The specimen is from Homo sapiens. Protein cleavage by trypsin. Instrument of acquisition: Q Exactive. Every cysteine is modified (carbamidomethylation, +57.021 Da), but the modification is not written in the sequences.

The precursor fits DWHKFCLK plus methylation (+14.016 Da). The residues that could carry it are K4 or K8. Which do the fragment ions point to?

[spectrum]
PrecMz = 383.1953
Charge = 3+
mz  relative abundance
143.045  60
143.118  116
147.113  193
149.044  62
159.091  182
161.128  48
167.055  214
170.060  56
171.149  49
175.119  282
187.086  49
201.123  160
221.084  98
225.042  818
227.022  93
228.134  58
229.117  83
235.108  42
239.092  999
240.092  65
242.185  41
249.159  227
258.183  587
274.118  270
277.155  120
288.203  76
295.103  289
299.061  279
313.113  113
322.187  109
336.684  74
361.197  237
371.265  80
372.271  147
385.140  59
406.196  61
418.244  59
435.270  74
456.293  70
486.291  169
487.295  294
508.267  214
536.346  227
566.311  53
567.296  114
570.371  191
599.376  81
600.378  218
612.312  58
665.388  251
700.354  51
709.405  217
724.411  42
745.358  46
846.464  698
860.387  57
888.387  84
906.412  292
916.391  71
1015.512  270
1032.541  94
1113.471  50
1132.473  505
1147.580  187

site: K4 | peptide: DWHK[Methyl]FCLK. Agreement with y1 at 147.113, y4 at 567.296 and b6 at 888.387 is found for K4 but not for K8.

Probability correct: 0.90
Fragment annotation: y1 (147.11), y4 (567.30), y5 (709.41), y6 (846.46), y7 (1032.54), b6 (888.39), y2-H2O (242.19), y7-NH3 (1015.51), y7-NH3 2+ (508.27), a2 (274.12), a6 (860.39), immonium W (159.09)